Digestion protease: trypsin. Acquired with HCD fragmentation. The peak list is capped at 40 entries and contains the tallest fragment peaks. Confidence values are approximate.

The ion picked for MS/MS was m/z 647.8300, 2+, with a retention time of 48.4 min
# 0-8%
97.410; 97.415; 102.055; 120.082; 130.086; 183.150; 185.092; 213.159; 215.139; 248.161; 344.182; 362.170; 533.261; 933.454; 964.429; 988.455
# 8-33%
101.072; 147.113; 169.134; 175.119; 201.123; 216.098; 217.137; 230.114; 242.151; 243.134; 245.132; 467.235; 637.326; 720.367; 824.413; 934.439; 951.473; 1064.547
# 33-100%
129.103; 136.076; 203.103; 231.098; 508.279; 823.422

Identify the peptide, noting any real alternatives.
TQ[+0.9840]IQSVEPYTK 0.99

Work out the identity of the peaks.
immonium Q = 101.072, immonium E = 102.055, y1-H2O = 129.103, y1-NH3 = 130.086, immonium Y = 136.076, y1 = 147.113, a2 = 203.103, internal Q[+0.9840]I-CO = 215.139, internal QS = 216.098, b2 = 231.098, internal IQ = 242.151, internal Q[+0.9840]I = 243.134, y2 = 248.161, b3 = 344.182, internal PYT = 362.170, y8-H2O^2 = 467.235, y4 = 508.279, y5 = 637.326, y7 = 823.422, y8 = 951.473

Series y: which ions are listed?
y1, y2, y4, y5, y7 and y8.

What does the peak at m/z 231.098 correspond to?
The signal at m/z 231.098 is annotated b2: the first 2 residues (TQ), charge 1+.